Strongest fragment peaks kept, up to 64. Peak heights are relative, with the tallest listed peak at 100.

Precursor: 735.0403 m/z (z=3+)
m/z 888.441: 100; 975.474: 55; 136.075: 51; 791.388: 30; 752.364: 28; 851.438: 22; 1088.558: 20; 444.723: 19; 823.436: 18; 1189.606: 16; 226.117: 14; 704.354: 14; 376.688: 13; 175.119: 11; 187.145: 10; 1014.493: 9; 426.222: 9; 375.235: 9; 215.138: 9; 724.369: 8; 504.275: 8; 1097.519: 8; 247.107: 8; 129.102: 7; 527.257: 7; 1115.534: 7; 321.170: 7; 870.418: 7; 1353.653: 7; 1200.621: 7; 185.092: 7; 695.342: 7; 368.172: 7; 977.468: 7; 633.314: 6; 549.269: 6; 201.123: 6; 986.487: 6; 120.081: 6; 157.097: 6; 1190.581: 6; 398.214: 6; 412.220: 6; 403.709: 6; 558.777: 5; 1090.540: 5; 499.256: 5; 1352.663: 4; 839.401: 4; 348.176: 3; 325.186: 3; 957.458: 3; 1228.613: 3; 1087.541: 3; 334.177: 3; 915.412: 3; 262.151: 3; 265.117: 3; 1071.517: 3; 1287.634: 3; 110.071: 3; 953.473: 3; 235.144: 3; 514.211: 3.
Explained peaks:
m/z 888.44: y(8)
m/z 975.47: y(9)
m/z 136.08: immonium Y
m/z 791.39: y(7)
m/z 752.36: b(7)
m/z 851.44: b(8)
m/z 1088.56: y(10)
m/z 444.72: y(8)++
m/z 823.44: a(8)
m/z 1189.61: y(11)
m/z 226.12: int PQ
m/z 704.35: y(6)
m/z 376.69: b(7)++
m/z 175.12: y(1)
m/z 187.15: int TL-CO
m/z 1014.49: b(9)
m/z 426.22: b(8)++
m/z 375.24: y(3)
m/z 215.14: int TL
m/z 724.37: a(7)
m/z 504.28: y(4)
m/z 247.11: int YT-H2O
m/z 527.26: b(5)
m/z 185.09: int PS
m/z 695.34: int PSREPQ
m/z 368.17: b(7)-NH3++
m/z 633.31: y(5)
m/z 549.27: b(10)-H2O++
m/z 201.12: int LS
m/z 157.10: int PS-CO
m/z 398.21: b(4)
m/z 1352.66: y(12)
m/z 325.19: int PQV
m/z 957.46: y(9)-H2O
m/z 262.15: y(2)
m/z 265.12: int YT
m/z 514.21: int PSAEE
Peptide matches:
1. GPSREPQVYTLSPSAEELSR	confident, 99%
Modified residues: none; Precursor error: +3.4 ppm; Explained intensity: 80%; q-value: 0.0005; Measured neutral mass: 2202.099 Da

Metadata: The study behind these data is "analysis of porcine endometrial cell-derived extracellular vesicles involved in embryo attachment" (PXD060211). Taxon: Sus scrofa domesticus. The sample: strain: primary endometrial cells; material: extracellular vesicles from cell culture medium; medium: DMEM without fetal bovine serum. The proteins were cleaved with trypsin. Spectra from Q Exactive.